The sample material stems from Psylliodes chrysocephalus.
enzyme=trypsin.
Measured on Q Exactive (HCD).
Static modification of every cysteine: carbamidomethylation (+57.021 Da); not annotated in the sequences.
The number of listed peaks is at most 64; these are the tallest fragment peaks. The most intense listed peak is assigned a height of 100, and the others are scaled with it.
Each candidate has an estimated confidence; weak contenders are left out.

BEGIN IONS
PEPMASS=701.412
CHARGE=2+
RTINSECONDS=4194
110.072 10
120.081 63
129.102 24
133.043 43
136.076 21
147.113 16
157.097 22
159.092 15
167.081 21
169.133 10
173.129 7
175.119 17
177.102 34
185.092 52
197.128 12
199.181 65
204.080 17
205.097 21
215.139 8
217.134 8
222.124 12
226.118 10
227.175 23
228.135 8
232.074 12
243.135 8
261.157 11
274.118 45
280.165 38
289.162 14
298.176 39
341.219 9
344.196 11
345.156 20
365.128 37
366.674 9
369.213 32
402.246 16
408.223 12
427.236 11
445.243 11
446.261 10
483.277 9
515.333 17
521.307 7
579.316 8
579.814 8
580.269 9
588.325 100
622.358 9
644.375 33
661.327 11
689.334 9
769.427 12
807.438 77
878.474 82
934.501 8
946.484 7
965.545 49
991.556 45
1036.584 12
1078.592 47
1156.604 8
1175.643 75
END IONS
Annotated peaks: 175.119 y1 +R | 289.162 y2 +N | 402.246 y3 +L | 515.333 y4 +I | 644.375 y5 +E | 807.438 y6 +Y | 878.474 y7 +A | 991.556 y8 +L | 1078.592 y9 +S | 1175.643 y10 +P | 588.325 y10(2+) | 227.175 b2 +LL | 579.316 y10-18(2+) | 579.814 y10-17(2+) | 199.181 a2 | 157.097 internal-PS-28 | 167.081 internal-PS-18 | 185.092 internal-PS | 215.139 internal-EI-28 | 228.135 internal-LN | 243.135 internal-EI | 280.165 internal-LPS-18 | 298.176 internal-LPS | 341.219 internal-ILN | 369.213 internal-PSLA | 136.076 imm Y
Matches:
* LLPSLAYEILNR - 99%
Formula: C65H108N16O18
Theoretical neutral mass: 1400.8028 Da
Residues the ladder does not order: none
Likely co-fragmented peptide: GFCAPVFTIFNK (2+), giving 147.113 y1 | 205.097 b2 | 261.157 y2 | 365.128 b3 | 408.223 y3 | 521.307 y4 | 622.358 y5 | 769.427 y6 | 965.545 y8 | 1036.584 y9